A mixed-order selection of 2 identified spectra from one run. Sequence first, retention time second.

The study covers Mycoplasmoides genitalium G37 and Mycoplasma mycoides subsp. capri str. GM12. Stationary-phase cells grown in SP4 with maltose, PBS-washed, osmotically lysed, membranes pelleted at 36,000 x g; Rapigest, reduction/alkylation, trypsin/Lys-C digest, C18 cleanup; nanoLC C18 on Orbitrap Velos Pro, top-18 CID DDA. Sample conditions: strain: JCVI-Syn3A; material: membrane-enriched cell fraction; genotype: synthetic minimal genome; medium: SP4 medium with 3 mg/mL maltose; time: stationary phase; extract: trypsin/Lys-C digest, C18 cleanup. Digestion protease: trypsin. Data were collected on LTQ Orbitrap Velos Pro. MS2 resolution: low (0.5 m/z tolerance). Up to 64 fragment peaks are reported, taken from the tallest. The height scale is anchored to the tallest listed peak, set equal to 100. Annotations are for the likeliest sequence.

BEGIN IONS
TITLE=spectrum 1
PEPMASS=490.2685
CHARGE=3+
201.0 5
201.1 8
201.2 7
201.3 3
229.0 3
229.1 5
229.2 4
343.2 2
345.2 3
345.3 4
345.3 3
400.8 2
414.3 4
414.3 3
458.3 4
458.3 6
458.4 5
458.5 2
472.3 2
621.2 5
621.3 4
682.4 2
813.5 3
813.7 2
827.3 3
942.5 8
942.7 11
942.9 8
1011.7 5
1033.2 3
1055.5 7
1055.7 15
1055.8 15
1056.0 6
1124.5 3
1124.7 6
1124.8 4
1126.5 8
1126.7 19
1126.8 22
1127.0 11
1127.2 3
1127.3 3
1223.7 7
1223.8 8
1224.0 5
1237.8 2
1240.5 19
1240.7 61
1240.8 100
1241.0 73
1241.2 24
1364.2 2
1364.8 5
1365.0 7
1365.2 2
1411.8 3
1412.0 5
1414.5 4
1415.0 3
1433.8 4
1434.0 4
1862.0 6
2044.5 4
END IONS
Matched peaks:
ion	m/z
a2	201.1
b2	229.1
b3	343.2
y3	345.3
b4	414.3
y4	458.3
y11(2+)	621.2
y7	813.5
y8	942.7
b9	1011.7
y9	1055.7
b10	1124.7
y10	1126.8
y11-NH3	1223.8
b11	1237.8
y11	1240.8
Best match: DLNALEHAFIIGR
Match confidence: confident
Eluted at 97.2 min

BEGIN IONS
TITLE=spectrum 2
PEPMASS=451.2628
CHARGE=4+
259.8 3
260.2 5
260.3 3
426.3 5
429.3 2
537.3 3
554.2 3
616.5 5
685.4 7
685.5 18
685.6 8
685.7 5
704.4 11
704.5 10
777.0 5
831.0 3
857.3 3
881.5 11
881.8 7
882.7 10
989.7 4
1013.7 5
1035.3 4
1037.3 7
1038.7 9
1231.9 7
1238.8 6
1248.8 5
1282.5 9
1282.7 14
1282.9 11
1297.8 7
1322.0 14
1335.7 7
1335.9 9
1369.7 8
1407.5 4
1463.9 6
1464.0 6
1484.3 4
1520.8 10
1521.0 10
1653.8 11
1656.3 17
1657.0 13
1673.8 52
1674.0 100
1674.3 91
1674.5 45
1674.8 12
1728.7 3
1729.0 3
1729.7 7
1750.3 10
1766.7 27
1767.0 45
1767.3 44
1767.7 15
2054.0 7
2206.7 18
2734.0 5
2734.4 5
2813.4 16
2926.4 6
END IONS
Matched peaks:
ion	m/z
y3	426.3
y4-NH3	537.3
y4	554.2
b9-NH3	989.7
y8	1038.7
b11-NH3	1231.9
y10	1238.8
b11	1248.8
y11	1335.9
y12	1463.9
y14-NH3	1657.0
y14	1674.0
Best match: KPIKPSLLELEQNHR
Match confidence: fairly confident
Eluted at 57.1 min